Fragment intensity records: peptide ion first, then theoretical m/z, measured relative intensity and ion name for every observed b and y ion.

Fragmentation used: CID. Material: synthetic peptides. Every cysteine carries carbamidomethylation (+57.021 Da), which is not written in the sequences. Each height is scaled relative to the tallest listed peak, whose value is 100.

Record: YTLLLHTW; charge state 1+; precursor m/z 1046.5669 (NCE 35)
306.145 (1.00) [y2]
443.204 (32.01) [y3]
491.286 (3.00) [b4]
556.288 (8.00) [y4]
604.370 (4.00) [b5]
669.372 (9.00) [y5]
741.429 (70.02) [b6]
782.456 (7.00) [y6]
842.477 (100.00) [b7]

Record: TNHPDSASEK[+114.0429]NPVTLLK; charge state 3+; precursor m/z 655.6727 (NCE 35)
216.098 (3.00) [b2]
260.197 (7.00) [y2]
335.729 (10.00) [y6^2+]
353.157 (22.00) [b3]
373.281 (9.00) [y3]
392.750 (5.00) [y7^2+]
405.672 (1.00) [b8^2+]
450.210 (2.00) [b4]
470.194 (2.00) [b9^2+]
474.329 (23.00) [y4]
513.819 (36.01) [y8^2+]
565.237 (13.00) [b5]
573.397 (17.00) [y5]
578.340 (16.00) [y9^2+]
591.263 (45.00) [b10^2+]
621.856 (29.00) [y10^2+]
648.284 (13.00) [b11^2+]
670.450 (100.00) [y6]
696.811 (3.00) [b12^2+]
700.891 (13.00) [y12^2+]
723.306 (18.99) [b7]
746.345 (15.00) [b13^2+]
758.404 (5.00) [y13^2+]
784.493 (68.02) [y7]
796.869 (9.00) [b14^2+]
806.931 (75.98) [y14^2+]
810.338 (12.00) [b8]
853.411 (18.99) [b15^2+]
875.460 (32.01) [y15^2+]
909.953 (16.00) [b16^2+]
932.482 (1.00) [y16^2+]
939.380 (26.00) [b9]
1026.631 (7.00) [y8]
1155.673 (1.00) [y9]
1181.518 (2.00) [b10]
1295.561 (2.00) [b11]

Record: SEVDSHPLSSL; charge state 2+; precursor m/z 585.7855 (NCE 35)
217.082 (30.00) [b2]
219.134 (11.00) [y2]
306.166 (7.00) [y3]
316.150 (11.00) [b3]
328.138 (26.00) [b6^2+]
370.701 (1.00) [y7^2+]
419.250 (2.00) [y4]
428.214 (3.00) [y8^2+]
431.177 (8.00) [b4]
433.206 (6.00) [b8^2+]
476.722 (14.00) [b9^2+]
477.748 (35.01) [y9^2+]
516.303 (28.00) [y5]
518.209 (4.00) [b5]
520.238 (100.00) [b10^2+]
542.269 (18.99) [y10^2+]
653.362 (5.00) [y6]
655.268 (22.00) [b6]
740.394 (15.00) [y7]
855.421 (42.99) [y8]
865.405 (22.00) [b8]
952.437 (26.00) [b9]
954.489 (62.01) [y9]
1039.469 (8.00) [b10]
1083.532 (1.00) [y10]

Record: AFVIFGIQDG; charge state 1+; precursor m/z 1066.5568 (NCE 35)
318.181 (2.00) [b3]
431.265 (6.00) [b4]
432.209 (1.00) [y4]
489.230 (3.00) [y5]
578.334 (15.00) [b5]
635.355 (34.01) [b6]
636.299 (30.00) [y6]
748.439 (100.00) [b7]
749.383 (24.00) [y7]
848.451 (9.00) [y8]
876.498 (36.01) [b8]
991.525 (56.01) [b9]

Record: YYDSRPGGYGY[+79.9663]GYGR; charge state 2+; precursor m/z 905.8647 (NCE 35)
442.161 (2.00) [b3]
452.225 (2.00) [y4]
563.721 (3.00) [y10^2+]
685.288 (100.00) [y12^2+]
685.294 (77.00) [b5]
695.255 (3.00) [y5]
742.801 (17.00) [y13^2+]
752.276 (5.00) [y6]
782.347 (2.00) [b6]
790.298 (3.00) [b13^2+]
824.333 (3.00) [y14^2+]
839.368 (5.00) [b7]
896.390 (23.00) [b8]
915.340 (3.00) [y7]
972.361 (7.00) [y8]
1029.383 (6.00) [y9]
1059.453 (2.00) [b9]
1116.474 (1.00) [b10]
1126.435 (39.99) [y10]
1359.504 (2.00) [b11]
1579.589 (2.00) [b13]
1636.610 (2.00) [b14]

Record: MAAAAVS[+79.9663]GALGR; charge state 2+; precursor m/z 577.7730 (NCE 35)
175.119 (22.00) [y1]
203.085 (16.00) [b2]
232.140 (64.01) [y2]
274.122 (54.00) [b3]
320.644 (5.00) [y6^2+]
345.159 (79.98) [b4]
416.196 (68.99) [b5]
441.216 (17.00) [y9^2+]
473.283 (47.00) [y5]
476.734 (56.01) [y10^2+]
512.253 (39.99) [y11^2+]
515.265 (64.01) [b6]
640.281 (100.00) [y6]
682.263 (11.00) [b7]
739.284 (77.98) [b8]
810.322 (95.02) [b9]
881.424 (52.98) [y9]
923.406 (35.01) [b10]
952.461 (29.00) [y10]
980.427 (11.00) [b11]
1023.498 (12.00) [y11]

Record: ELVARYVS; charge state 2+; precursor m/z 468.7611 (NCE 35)
205.118 (6.38) [y2]
243.134 (21.28) [b2]
342.202 (10.64) [b3]
347.698 (14.89) [y6^2+]
366.706 (6.38) [b6^2+]
368.182 (6.38) [y3]
413.239 (2.13) [b4]
416.240 (100.00) [b7^2+]
524.283 (23.40) [y4]
569.341 (2.13) [b5]
595.320 (53.17) [y5]
694.388 (42.55) [y6]
732.404 (10.64) [b6]
831.472 (17.02) [b7]

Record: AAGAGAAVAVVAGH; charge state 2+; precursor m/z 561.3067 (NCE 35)
200.103 (9.00) [b3]
213.098 (10.00) [y2]
271.140 (17.00) [b4]
284.135 (23.00) [y3]
328.162 (16.00) [b5]
383.204 (37.99) [y4]
397.730 (1.00) [y9^2+]
399.199 (42.99) [b6]
426.240 (4.00) [y10^2+]
461.759 (4.00) [y11^2+]
470.236 (45.00) [b7]
482.272 (52.00) [y5]
490.270 (38.99) [y12^2+]
525.788 (39.99) [y13^2+]
553.309 (100.00) [y6]
569.304 (18.99) [b8]
640.341 (37.01) [b9]
652.378 (83.98) [y7]
723.415 (89.01) [y8]
739.410 (33.01) [b10]
794.452 (27.00) [y9]
838.478 (26.00) [b11]
851.473 (77.98) [y10]
909.515 (15.00) [b12]
922.510 (7.00) [y11]
966.537 (3.00) [b13]
979.532 (11.00) [y12]

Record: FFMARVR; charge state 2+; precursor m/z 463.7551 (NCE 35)
175.119 (78.37) [y1]
251.166 (13.51) [y4^2+]
274.187 (24.33) [y2]
295.144 (89.21) [b2]
316.687 (37.84) [y5^2+]
327.165 (2.70) [b5^2+]
390.221 (72.95) [y6^2+]
426.185 (18.92) [b3]
430.288 (18.92) [y3]
497.222 (5.40) [b4]
501.326 (43.24) [y4]
632.366 (100.00) [y5]
653.323 (67.58) [b5]
752.391 (72.95) [b6]
779.435 (16.21) [y6]